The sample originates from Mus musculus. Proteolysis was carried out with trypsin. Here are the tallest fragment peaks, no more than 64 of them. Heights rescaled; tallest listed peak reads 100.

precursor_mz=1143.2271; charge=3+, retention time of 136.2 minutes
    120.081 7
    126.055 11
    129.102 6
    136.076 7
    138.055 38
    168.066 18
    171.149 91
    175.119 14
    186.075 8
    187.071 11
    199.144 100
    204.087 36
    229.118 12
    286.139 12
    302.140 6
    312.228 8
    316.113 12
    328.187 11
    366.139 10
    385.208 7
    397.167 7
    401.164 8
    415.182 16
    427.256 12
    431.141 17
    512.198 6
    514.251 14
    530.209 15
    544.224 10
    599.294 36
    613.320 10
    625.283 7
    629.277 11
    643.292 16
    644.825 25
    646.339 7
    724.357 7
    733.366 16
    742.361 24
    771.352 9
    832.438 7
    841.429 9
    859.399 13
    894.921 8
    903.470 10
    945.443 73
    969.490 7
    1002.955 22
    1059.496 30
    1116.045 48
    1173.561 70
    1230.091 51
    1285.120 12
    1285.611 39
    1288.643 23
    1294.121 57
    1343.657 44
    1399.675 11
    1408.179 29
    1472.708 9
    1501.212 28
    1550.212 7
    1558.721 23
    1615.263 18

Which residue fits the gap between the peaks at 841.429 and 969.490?
The separation is 128.061, consistent with glutamine (Q) at residue mass 128.059.

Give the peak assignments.
| m/z | ion |
|---|---|
| 175.12 | y1 |
| 599.29 | y4 |
| 1288.64 | y10 |
| 644.83 | y10++ |
| 859.40 | y14++ |
| 894.92 | y15++ |
| 945.44 | y16++ |
| 1002.96 | y17++ |
| 1059.50 | y18++ |
| 1116.05 | y19++ |
| 1173.56 | y20++ |
| 1230.09 | y21++ |
| 1294.12 | y22++ |
| 1343.66 | y23++ |
| 1408.18 | y24++ |
| 1472.71 | y25++ |
| 1501.21 | y26++ |
| 1558.72 | y27++ |
| 1615.26 | y28++ |
| 199.14 | b2 |
| 312.23 | b3 |
| 427.26 | b4 |
| 613.32 | b6 |
| 742.36 | b7 |
| 841.43 | b8 |
| 969.49 | b9 |
| 1285.12 | y22-H2O++ |
| 1285.61 | y22-NH3++ |
| 1399.68 | y24-NH3++ |
| 1550.21 | y27-NH3++ |
| 724.36 | b7-H2O |
| 171.15 | a2 |
| 187.07 | internal GE |
| 229.12 | internal LD |
| 286.14 | internal LDG |
| 316.11 | internal GEE |
| 328.19 | internal VLD |
| 385.21 | internal VLDG |
| 415.18 | internal LDGE |
| 431.14 | internal DGEE |
| 120.08 | F immonium |
| 136.08 | Y immonium |

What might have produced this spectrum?
* VVLDGEEVQIDILDTAGQEDYAAIRDNYFR (prob. 0.99)

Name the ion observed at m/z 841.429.
Identity of m/z 841.429: b8 - the first 8 residues (VVLDGEEV), charge 1+.

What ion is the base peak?
The annotation at m/z 199.144 is b2, which stands for the first 2 residues (VV), charge 1+.

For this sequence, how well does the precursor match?
Expected m/z 1143.2266; deviation +0.4 ppm.

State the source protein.
Ras-related protein Ral-A (Rala, P63321), residues 55 to 84 (shared; other genes: 1).